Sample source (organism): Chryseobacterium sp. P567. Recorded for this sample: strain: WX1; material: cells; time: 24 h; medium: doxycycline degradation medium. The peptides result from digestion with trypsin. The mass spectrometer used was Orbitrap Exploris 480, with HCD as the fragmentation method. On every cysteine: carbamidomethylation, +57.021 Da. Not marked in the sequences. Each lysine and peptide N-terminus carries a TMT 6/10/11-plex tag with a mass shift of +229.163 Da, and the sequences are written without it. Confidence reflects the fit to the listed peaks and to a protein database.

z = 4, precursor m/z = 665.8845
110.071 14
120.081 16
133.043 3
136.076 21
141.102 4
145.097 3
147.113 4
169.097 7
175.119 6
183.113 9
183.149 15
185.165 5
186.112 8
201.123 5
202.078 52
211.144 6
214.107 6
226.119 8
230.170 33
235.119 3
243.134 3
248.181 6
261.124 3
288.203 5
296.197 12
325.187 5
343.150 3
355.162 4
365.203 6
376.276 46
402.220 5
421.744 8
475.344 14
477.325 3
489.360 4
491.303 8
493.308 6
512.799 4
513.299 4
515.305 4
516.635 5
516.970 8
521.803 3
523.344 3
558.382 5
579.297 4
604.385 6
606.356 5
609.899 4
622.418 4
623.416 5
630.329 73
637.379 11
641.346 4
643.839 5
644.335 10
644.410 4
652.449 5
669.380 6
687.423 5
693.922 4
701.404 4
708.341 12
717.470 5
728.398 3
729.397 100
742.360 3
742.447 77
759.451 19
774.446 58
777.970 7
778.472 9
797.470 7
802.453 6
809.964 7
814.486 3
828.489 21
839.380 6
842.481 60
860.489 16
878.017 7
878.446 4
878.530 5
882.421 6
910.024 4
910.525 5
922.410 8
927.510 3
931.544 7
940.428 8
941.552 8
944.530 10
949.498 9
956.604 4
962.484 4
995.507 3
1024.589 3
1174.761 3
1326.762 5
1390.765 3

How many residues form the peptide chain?
A total of 18 residues.

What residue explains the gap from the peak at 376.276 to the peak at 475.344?
It works out to 99.068, which fits valine (V) (residue mass 99.068).

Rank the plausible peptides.
GDIDVLVTAPINKDEM[+15.9949]VK - 0.98

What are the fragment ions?
230.170	intact tag
325.187	internal-PIN
376.276	y1
402.220	b2
475.344	y2
515.305	b3
516.635	y9³⁺
516.970	y9³⁺ 13C
558.382	y3-CH4SO
630.329	b4
637.379	y7-CH4SO²⁺
669.380	y7²⁺
687.423	y4-CH4SO
701.404	a5
729.397	b5
742.447	y9-CH4SO²⁺
774.446	y9²⁺
777.970	y10-CH4SO²⁺
778.472	y10-CH4SO²⁺ 13C
797.470	internal-PINKD
802.453	y5-CH4SO
809.964	y10²⁺
814.486	a6
828.489	y11-CH4SO²⁺
842.481	b6
860.489	y11²⁺
910.024	y12²⁺
910.525	y12²⁺ 13C
941.552	b7
1024.589	b8-H2O
Apparently also in the isolation window: EGYEMTIGQPQVIFR/3 at m/z 666.35, with y1 175.119, b3 579.297, b4 708.341, y6 759.451, b5 839.380, b6 940.428, y8 944.530